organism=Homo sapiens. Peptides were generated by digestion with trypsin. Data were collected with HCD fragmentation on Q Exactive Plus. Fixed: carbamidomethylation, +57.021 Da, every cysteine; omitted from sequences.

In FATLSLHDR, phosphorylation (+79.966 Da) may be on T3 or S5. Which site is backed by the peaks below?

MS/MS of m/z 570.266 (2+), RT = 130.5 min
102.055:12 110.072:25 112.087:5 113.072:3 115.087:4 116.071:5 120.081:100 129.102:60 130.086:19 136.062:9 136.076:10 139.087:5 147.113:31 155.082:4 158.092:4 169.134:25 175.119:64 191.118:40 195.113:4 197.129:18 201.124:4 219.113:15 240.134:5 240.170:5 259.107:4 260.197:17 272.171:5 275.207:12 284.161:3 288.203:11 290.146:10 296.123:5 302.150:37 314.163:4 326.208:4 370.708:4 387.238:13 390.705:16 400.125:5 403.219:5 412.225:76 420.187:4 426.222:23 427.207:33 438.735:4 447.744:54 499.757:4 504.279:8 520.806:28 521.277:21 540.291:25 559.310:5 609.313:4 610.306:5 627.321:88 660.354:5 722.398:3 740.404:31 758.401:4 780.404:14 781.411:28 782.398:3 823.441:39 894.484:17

T3 is the modified position, so the peptide reads FAT[+79.9663]LSLHDR. b3 at 400.125, y5 at 627.321 and y6 at 740.404 can be explained by T3 but not by S5.

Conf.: near certain
Peak annotations: [(110.072, "imm(H)"), (112.087, "imm(R-NH3)"), (120.081, "imm(F)"), (158.092, "y1-NH3"), (175.119, "y1"), (191.118, "a2"), (201.124, "internal-LS"), (219.113, "b2"), (290.146, "y2"), (302.150, "b3-H3PO4"), (314.163, "y5++"), (370.708, "y6++"), (400.125, "b3"), (412.225, "y7-H3PO4++"), (427.207, "y3"), (447.744, "y8-H3PO4++"), (521.277, "precursor-H3PO4++"), (540.291, "y4"), (609.313, "y5-H2O"), (610.306, "y5-NH3"), (627.321, "y5"), (722.398, "y6-H2O"), (740.404, "y6"), (823.441, "y7-H3PO4"), (894.484, "y8-H3PO4")]